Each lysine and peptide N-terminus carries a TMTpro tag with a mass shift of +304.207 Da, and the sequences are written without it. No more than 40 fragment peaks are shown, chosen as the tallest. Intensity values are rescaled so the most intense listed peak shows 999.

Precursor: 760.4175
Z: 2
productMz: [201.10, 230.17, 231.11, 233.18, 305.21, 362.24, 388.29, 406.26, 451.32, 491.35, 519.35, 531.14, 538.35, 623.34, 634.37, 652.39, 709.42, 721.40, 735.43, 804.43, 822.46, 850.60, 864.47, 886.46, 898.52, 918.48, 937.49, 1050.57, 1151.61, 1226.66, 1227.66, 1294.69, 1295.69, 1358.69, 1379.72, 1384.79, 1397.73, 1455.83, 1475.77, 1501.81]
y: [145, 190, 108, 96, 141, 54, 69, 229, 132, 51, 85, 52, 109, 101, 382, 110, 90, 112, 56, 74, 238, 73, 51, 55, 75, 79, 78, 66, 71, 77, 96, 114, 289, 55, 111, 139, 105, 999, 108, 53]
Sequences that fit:
1. TLDSM[+15.9949]NSK	near certain
Formula: C51[13C]14H112N12[15N]4O22S; Theoretical neutral mass: 1518.8209 Da; Mass error: -0.3 ppm; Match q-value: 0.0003; Order taken from the database: none
Interpreted peaks: 305.21 [intact tag], 406.26 [b1], 451.32 [y1], 491.35 [a2], 519.35 [b2], 538.35 [y2], 634.37 [b3], 652.39 [y3], 721.40 [b4], 735.43 [y4-CH4SO], 822.46 [y5-CH4SO], 886.46 [y5], 918.48 [b6-CH4SO], 937.49 [y6-CH4SO], 1050.57 [y7-CH4SO]

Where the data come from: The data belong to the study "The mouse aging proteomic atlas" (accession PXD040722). The sample originates from Mus musculus. Experimental condition: strain: C57BL/6J; genotype: wild type; mixed in run: ages 6, 15, 24 and 30 months. Digestion enzyme: trypsin. Spectra from Orbitrap Fusion Lumos.